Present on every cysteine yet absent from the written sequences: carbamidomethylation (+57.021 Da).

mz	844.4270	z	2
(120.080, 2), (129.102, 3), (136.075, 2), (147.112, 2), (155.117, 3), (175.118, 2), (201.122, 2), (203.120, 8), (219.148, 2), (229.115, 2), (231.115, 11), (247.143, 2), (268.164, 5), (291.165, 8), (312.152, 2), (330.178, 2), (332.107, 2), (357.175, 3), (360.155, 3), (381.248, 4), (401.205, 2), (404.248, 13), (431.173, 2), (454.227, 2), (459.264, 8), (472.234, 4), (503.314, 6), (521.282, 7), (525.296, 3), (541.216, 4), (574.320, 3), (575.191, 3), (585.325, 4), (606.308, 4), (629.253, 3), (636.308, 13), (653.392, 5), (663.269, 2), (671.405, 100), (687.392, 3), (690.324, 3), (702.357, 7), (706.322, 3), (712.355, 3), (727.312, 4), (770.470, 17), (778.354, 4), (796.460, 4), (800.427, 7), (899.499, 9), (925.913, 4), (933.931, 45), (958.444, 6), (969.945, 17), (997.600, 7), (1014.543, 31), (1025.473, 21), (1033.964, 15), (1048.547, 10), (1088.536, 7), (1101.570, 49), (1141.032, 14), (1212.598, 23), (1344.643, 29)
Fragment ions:
| m/z | ion |
|---|---|
| 147.112 | y1 |
| 291.165 | y3 |
| 404.248 | y4 |
| 503.314 | y5 |
| 671.405 | y7 |
| 770.470 | y8 |
| 1014.543 | y10 |
| 1101.570 | y11 |
| 231.115 | b2 |
| 129.102 | y1-H2O |
| 653.392 | y7-H2O |
| 1212.598 | y12-NH3 |
| 606.308 | y12-H2O++ |
| 203.120 | a2 |
| 201.122 | int LD-CO |
| 229.115 | int LD |
| 268.164 | int VPA |
| 332.107 | int SDE |
| 357.175 | int LDQ |
| 360.155 | int MLD |
| 381.248 | int PAVI |
| 431.173 | int SDEV |
Proposed sequence: VMLDQSDEVPAVIGSK - near certain
PTMs: none; Calculated monoisotopic mass: 1686.8498 Da; Intensity explained: 50%; Backbone bonds with an ion: 9 of 15; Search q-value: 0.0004; From protein: PCI domain-containing protein (PPAR00522_LOCUS14020, A0A7S0V359)

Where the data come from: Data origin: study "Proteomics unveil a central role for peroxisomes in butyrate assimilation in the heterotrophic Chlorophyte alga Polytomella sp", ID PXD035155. The specimen is from Polytomella sp. SAG 198.80. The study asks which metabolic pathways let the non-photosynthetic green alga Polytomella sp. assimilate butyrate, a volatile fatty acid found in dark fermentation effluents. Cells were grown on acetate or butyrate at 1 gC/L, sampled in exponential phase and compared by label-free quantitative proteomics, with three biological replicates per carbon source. Experimental condition: strain: SAG 198.80; material: cells; medium: HAP medium with acetate (1 gC/L); time: exponential growth phase. Protein digestion was performed with trypsin. Tandem mass spectra were obtained on Q Exactive HF.